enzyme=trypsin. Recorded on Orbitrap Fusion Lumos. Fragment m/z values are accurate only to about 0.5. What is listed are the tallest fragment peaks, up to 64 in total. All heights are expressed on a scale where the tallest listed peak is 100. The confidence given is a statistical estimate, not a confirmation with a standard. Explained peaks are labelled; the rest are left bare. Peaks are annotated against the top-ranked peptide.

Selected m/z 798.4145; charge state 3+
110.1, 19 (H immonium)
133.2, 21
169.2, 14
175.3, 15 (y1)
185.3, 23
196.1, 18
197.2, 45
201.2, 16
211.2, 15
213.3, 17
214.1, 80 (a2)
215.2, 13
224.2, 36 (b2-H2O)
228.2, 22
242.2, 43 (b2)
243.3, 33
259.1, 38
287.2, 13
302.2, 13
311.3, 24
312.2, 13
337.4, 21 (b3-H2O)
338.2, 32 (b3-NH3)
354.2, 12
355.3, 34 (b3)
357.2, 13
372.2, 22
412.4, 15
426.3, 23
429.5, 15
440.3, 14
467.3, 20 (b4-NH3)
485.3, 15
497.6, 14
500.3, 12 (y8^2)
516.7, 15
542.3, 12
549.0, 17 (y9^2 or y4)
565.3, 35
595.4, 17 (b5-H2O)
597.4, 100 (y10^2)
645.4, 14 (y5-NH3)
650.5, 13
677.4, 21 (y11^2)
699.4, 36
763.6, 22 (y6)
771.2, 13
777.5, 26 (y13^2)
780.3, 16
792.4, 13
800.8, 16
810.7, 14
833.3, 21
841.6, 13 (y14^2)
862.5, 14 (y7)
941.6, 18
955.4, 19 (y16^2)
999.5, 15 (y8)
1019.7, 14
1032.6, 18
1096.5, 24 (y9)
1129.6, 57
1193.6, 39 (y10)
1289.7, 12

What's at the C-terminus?
Arginine [R].

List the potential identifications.
QLLEEVQSIC(cam)PPHVTIM(ox)QVR
Assignment confidence: 99%
Runners-up: nothing close

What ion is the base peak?
The peak at m/z 597.4 belongs to y10^2, i.e. the last 10 residues (PPHVTIMQVR), charge 2+.

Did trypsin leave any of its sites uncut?
No missed sites.

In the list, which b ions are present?
b2 and b3.

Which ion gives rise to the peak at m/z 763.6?
For m/z 763.6, the assignment is y6: the last 6 residues (TIMQVR), charge 1+.